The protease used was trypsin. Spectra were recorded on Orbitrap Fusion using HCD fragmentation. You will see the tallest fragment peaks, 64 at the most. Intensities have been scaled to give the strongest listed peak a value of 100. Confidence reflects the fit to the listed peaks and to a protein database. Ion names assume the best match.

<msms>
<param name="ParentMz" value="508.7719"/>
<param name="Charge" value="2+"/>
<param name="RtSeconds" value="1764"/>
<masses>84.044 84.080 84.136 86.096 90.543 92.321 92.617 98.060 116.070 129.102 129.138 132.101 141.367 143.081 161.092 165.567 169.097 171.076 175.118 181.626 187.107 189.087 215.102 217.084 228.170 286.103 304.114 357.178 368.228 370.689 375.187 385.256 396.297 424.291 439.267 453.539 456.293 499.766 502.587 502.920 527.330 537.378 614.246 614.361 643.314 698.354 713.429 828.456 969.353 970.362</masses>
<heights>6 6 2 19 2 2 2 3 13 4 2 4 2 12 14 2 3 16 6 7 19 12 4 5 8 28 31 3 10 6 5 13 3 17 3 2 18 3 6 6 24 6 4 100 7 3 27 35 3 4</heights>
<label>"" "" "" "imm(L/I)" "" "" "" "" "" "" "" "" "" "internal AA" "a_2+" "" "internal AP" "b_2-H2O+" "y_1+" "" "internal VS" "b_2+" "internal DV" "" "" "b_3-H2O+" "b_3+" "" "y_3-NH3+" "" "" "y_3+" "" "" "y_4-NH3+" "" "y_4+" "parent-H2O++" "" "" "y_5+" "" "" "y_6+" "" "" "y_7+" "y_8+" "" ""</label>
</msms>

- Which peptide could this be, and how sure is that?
  1) STDVSAAPIR: firm, 99%

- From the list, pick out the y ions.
  y1, y3, y4, y5, y6, y7 and y8.

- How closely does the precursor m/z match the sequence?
  Theoretical m/z = 508.7722, thus error = -0.6 ppm.

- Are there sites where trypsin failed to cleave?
  None.

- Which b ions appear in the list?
  b2 and b3.